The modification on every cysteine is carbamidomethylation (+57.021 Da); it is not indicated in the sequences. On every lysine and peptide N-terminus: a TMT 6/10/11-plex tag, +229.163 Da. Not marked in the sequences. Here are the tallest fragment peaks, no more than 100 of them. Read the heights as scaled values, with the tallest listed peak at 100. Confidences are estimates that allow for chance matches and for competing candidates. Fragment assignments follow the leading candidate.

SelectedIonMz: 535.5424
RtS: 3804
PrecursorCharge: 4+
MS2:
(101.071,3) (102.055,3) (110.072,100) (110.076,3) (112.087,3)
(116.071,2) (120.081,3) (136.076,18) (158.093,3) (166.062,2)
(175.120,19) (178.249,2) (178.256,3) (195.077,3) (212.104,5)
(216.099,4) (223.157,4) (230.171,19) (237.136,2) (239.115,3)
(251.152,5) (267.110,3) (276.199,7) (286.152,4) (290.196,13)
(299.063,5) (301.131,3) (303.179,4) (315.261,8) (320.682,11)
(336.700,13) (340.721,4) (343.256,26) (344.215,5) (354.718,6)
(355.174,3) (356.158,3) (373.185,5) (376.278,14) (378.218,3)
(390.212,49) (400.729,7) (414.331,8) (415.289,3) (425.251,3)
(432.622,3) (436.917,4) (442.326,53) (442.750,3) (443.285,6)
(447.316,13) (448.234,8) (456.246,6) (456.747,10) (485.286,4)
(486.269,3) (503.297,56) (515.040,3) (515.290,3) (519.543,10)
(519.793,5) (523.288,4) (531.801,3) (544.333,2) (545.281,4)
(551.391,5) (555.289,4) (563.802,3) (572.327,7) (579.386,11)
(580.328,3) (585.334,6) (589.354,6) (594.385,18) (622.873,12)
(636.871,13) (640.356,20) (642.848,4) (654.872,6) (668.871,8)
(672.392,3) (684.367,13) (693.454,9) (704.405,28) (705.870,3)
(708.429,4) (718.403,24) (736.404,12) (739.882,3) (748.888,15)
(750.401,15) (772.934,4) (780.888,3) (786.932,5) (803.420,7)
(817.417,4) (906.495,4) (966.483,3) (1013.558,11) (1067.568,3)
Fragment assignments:
175.12: y1 +R
303.18: y2 +Q
390.21: y3 +S
503.30: y4 +L
640.36: y5 +H
320.68: y5²⁺
803.42: y6 +Y
1013.56: y8 +PL
585.33: y9²⁺ +R
642.85: y10²⁺ +D
780.89: y12²⁺ +EM[+15.9949]
343.26: b1 +L
442.33: b2 +V
579.39: b3 +H
290.20: b3²⁺
708.43: b4 +E
354.72: b4²⁺
563.80: b7²⁺ +M[+15.9949]DR
668.87: b9²⁺ +PL
750.40: b10²⁺ +Y
158.09: y1-NH3
286.15: y2-NH3
373.19: y3-NH3
485.29: y4-H2O
486.27: y4-NH3
748.89: y12-CH4SO²⁺
906.50: b6-CH4SO
555.29: b7-NH3²⁺
315.26: a1
414.33: a2
551.39: a3
519.54: prec-CH4SO⁴⁺
216.10: internal SQ
223.16: internal HL-CO
237.14: internal VH
239.12: internal HE-CO
251.15: internal HL
267.11: internal HE
301.13: internal YH
101.07: Imm-Q
102.06: Imm-E
110.07: Imm-H
112.09: Imm-R-NH3
136.08: Imm-Y
230.17: intact tag
519.79: prec-CH4SO⁴⁺ 13C
Best hit: LVHEM[+15.9949]DRPLYHLSQR
ID confidence: 0.99
Modified residues: oxidation on M5 | Formula: C91[13C]4H152N27[15N]O26S | Monoisotopic mass: 2138.1258 Da | Error: +6.9 ppm | Explained intensity: 63% | Bonds covered: 13 of 14 | Protein match: UPF0182 protein DSY1630 (DSY1630, Q24X23) | Protein positions: 88-102 | Protein's organism: Desulfitobacterium hafniense | Observed mass: 2138.140 Da

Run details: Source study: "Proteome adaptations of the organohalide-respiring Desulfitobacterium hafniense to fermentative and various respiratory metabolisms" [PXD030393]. The sample was prepared from Desulfitobacterium hafniense DCB-2. The sample: strain: DCB-2; material: cells; extract: OFF-Gel peptide fraction; fraction: 10. enzyme=trypsin. Acquisition: HCD on Orbitrap Fusion Lumos.